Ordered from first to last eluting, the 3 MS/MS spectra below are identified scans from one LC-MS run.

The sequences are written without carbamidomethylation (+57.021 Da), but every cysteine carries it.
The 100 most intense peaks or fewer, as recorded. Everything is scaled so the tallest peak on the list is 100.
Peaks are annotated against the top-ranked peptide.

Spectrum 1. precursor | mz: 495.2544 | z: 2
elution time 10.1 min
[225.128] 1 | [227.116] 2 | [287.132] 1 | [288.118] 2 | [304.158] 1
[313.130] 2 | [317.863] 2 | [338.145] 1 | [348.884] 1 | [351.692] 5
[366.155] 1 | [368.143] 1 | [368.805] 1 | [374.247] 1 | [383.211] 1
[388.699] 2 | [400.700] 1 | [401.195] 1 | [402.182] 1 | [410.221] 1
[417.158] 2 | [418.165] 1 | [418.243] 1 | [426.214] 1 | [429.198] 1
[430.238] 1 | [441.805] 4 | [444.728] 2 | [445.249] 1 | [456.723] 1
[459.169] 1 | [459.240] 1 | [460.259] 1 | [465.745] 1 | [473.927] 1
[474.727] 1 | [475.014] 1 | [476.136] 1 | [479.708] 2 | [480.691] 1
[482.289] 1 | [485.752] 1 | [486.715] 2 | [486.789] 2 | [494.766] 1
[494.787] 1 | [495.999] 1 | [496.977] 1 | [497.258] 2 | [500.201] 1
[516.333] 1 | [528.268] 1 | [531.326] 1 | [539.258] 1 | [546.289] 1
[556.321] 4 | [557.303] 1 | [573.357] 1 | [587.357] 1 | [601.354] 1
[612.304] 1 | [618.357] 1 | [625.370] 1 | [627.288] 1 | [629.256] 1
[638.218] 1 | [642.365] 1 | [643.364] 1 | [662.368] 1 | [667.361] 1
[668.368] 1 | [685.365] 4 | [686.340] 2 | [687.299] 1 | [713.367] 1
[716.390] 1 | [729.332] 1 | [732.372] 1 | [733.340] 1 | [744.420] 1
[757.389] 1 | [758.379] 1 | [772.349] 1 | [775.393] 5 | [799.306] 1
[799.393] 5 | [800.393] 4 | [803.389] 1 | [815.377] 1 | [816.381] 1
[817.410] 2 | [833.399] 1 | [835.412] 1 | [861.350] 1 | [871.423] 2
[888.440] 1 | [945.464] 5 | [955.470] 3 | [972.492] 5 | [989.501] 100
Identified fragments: y2-NH3 (287.132); b3 (288.118); y2 (304.158); y5^2+ (351.692); y6-NH3^2+ (400.700); b4 (417.158); b4 13C (418.165); y7^2+ (444.728); y3 (460.259); y4-NH3 (556.321); y5-NH3 (685.365); b6 (686.340); y6-H2O (799.393); y6-H2O 13C (800.393); b7 (815.377); y6 (817.410); y7-NH3 (871.423); y7 (888.440)
Top hit: TADELRER
Estimated confidence: 99%
Could also be: -
Mass error: +0.5 ppm; Cleavages seen: 7 of 7; Protein's organism: Caulobacter vibrioides; Observed mass: 988.494 Da

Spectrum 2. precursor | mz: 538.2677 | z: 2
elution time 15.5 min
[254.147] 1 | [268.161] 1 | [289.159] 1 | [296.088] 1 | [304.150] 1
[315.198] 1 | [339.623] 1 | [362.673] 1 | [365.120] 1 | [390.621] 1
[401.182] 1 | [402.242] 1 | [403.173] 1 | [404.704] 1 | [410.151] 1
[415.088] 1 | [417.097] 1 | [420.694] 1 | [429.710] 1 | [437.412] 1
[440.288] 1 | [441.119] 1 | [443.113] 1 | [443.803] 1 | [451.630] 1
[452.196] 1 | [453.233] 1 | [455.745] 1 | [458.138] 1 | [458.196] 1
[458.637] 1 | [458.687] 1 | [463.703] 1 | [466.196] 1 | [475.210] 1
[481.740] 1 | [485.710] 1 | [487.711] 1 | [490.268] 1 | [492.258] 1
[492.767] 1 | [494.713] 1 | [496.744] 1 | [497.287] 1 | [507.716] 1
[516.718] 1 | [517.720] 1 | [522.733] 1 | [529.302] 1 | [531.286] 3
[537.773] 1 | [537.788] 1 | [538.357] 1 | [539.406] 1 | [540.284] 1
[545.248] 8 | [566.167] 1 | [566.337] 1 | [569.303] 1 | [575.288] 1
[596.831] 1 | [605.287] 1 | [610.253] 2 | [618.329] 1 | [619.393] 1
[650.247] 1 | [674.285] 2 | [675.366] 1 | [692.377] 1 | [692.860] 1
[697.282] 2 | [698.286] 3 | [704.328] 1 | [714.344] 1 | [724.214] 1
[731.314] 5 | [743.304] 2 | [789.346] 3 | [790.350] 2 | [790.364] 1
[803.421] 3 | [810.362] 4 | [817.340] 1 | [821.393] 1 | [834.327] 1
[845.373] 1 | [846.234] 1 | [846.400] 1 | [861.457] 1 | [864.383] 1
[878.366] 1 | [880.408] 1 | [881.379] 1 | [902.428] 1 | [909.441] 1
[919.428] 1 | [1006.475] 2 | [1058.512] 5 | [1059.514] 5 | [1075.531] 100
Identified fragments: y4 (402.242); y5 (531.286); b4 (545.248); b5 (674.285); b6 (731.314); y8 (919.428); precursor (1075.531)
Top hit: RCLDEGLGR
Estimated confidence: 90%
Could also be: -
Mass error: -3.0 ppm; Cleavages seen: 4 of 8; Protein's organism: Caulobacter vibrioides; Observed mass: 1074.521 Da

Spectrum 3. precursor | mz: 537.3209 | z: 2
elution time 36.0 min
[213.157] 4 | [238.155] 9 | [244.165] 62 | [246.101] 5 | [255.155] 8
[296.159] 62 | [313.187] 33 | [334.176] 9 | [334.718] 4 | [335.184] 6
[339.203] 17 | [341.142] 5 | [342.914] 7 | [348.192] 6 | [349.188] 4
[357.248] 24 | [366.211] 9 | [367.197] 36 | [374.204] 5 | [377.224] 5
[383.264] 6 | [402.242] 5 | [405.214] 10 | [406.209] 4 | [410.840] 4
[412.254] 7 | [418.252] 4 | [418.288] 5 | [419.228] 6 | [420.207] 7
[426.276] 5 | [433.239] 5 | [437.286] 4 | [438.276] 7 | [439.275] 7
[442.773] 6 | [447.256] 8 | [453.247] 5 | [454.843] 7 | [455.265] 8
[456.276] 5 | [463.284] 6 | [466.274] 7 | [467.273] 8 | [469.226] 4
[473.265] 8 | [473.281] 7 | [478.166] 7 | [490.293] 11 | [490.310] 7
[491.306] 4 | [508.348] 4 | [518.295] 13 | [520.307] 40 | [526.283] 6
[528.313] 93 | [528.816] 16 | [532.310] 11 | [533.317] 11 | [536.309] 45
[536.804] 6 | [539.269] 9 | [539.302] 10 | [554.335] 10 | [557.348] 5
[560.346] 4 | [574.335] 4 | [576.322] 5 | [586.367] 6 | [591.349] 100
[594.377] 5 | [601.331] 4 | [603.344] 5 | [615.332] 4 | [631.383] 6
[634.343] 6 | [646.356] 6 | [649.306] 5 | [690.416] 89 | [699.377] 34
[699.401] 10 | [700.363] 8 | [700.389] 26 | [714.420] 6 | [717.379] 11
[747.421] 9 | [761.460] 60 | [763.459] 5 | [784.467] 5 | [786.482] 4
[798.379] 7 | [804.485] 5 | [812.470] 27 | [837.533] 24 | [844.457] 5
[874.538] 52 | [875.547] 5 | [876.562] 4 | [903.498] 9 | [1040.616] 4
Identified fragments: y2 (244.165); b3-NH3 (296.159); b3 (313.187); internal-VAY (334.176); internal-AYL (348.192); y3 (357.248); b4-H2O (366.211); b4-NH3 (367.197); internal-YLP (374.204); internal-AVAY (405.214); internal-VAYL (447.256); y4 (520.307); precursor-H2O^2+ (528.313); precursor-H2O^2+ 13C (528.816); b6 (554.335); y5 (591.349); y6 (690.416); b7-H2O (699.377); b7-NH3 (700.363); y7 (761.460); b8-H2O (812.470); y8 (874.538); y8 13C (875.547)
Top hit: QALAVAYLPK
Estimated confidence: 99%
Could also be: -
Mass error: -0.8 ppm; Cleavages seen: 7 of 9; Protein's organism: Caulobacter vibrioides; Observed mass: 1072.627 Da

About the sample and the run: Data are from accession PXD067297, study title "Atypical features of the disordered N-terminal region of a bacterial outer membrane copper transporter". The sample was sourced from Caulobacter vibrioides NA1000. Sample conditions: strain: NA1000; medium: PYE. Peptides were produced with trypsin as the protease. The instrument used was timsTOF Pro.